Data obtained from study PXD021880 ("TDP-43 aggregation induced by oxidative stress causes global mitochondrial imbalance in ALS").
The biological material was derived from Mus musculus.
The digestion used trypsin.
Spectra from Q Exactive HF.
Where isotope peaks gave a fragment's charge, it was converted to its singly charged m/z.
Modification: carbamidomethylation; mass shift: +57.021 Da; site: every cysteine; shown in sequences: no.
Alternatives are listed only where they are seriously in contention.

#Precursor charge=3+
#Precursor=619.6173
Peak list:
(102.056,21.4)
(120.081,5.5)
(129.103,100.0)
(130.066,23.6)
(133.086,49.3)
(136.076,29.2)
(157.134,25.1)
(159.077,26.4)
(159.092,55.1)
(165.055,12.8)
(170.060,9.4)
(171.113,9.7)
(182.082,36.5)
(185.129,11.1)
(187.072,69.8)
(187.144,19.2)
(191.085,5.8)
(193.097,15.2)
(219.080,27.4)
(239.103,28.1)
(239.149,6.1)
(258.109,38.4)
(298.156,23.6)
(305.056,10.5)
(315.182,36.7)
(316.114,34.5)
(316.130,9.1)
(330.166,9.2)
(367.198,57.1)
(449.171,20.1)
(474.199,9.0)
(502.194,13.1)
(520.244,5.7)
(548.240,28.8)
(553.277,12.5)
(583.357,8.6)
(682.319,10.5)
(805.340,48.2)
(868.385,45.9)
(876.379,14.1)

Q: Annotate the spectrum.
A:
mz,ion
182.082,y1
239.103,y2
367.198,y3
553.277,y4
682.319,y5
868.385,y7
219.080,b2
449.171,b4
548.240,b5
805.340,b8
876.379,b9
191.085,a2
520.244,a5
157.134,int(AL-CO)
159.077,int(AD-CO)
171.113,int(VA)
185.129,int(AL)
187.072,int(AD)
258.109,int(AAD)
315.182,int(WK)
316.114,int(GEE)
316.130,int(EW)
330.166,int(TEV)
502.194,int(GEEW)
102.056,imm. E
136.076,imm. Y
159.092,imm. W

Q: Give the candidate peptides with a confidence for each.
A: M(ox)ATEVAADALGEEWKGY
ID confidence: 0.99
Other candidates: none found

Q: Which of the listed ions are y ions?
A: y1, y2, y3, y4, y5 and y7.